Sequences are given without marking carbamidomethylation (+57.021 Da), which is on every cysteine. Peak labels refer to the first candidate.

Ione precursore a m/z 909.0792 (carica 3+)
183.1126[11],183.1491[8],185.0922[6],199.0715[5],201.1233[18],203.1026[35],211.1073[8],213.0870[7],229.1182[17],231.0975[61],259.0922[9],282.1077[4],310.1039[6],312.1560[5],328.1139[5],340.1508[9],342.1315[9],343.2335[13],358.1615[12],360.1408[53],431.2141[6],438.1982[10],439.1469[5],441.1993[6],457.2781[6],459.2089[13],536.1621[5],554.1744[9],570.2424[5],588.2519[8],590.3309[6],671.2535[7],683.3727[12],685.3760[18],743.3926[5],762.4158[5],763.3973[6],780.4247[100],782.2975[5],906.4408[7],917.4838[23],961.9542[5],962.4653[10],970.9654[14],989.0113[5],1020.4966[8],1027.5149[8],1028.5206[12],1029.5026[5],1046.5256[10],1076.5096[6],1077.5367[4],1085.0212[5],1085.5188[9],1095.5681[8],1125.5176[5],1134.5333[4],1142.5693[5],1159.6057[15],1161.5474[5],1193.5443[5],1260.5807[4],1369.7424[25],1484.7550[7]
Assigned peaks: 343.23 y3 +PVK; 457.28 y4 +N; 683.37 y6 +PE; 780.42 y7 +P; 917.48 y8 +H; 1046.53 y9 +E; 1159.61 y10 +L; 1369.74 y12 +PI; 685.38 y12^2+; 231.10 b2 +TE; 360.14 b3 +E; 459.21 b4 +V; 588.25 b5 +E; 762.42 y7-H2O; 763.40 y7-NH3; 1028.52 y9-H2O; 1029.50 y9-NH3; 906.44 y16-H3PO4^2+; 970.97 y17-H3PO4^2+; 1020.50 y18-H3PO4^2+; 1085.02 y19-H3PO4^2+; 213.09 b2-H2O; 342.13 b3-H2O; 441.20 b4-H2O; 570.24 b5-H2O; 203.10 a2; 431.21 a4; 201.12 internal EV-CO; 211.11 internal EV-H2O; 229.12 internal EV; 259.09 internal EE; 340.15 internal EEV-H2O; 358.16 internal EEV; 438.20 internal PPEN; 590.33 internal PILEH; 1085.52 y19-H3PO4^2+ isotope
Peptide: TEEVEVES[+79.9663]EEDPILEHPPENPVK (0.99)
Molecular formula: C114H178N27O48P; Monoisotopic mass: 2724.2055 Da; Error: +3.8 ppm; Explained intensity: 78%; Backbone bonds with an ion: 12 of 22; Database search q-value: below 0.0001; Order taken from the database: T1-E2, V6-D11, P12-I13, P18-E19, P21-K23

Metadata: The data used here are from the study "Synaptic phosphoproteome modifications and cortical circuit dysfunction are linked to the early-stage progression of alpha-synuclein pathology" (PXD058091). Taxon: Mus musculus. Experimental condition: strain: C57; material: sensorimotor cortex homogenate; treatment: alpha-synuclein preformed fibrils; time: 3 months post-injection; extract: phosphopeptide enrichment (PolyMAC). Peptides were generated by digestion with trypsin. These are HCD spectra acquired on Orbitrap Fusion Lumos.